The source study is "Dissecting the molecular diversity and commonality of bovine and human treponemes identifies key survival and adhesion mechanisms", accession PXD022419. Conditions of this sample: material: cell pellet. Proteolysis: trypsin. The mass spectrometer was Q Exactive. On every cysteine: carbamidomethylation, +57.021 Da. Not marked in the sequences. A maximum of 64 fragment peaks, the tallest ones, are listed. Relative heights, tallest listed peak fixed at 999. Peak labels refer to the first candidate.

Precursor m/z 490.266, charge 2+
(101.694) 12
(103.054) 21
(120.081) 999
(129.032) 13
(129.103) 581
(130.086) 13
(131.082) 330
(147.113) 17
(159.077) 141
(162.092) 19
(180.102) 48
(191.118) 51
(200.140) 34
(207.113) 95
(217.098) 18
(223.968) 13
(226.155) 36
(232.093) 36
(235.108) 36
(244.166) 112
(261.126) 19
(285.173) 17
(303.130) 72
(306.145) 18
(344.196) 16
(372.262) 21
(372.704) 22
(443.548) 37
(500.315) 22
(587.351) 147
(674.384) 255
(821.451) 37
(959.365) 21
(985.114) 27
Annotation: 147.113 = y1 +K, 244.166 = y2 +P, 372.262 = y3 +K, 500.315 = y5 +GA, 587.351 = y6 +S, 674.384 = y7 +S, 821.451 = y8 +F, 159.077 = b2 +SA, 306.145 = b3 +F, 129.103 = y1-H2O, 130.086 = y1-NH3, 226.155 = y2-H2O, 285.173 = y6-H2O++, 131.082 = a2, 200.140 = internal-AK, 207.113 = internal-FS-CO, 217.098 = internal-FS-H2O, 232.093 = internal-SSG, 235.108 = internal-FS, 303.130 = internal-SSGA, 120.081 = imm(F)
Putative peptide: SAFSSGAKPK
Probability: 99%
Chemical formula: C43H70N12O14; Calculated mass: 978.5134 Da; Intensity explained: 91%; Bonds covered: 7 of 9; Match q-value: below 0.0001; Protein: Peptidase S24 (FUT82_12545, A0AAE6IWX2); Position in protein: 151-160; Order taken from the database: S1-A2, G6-A7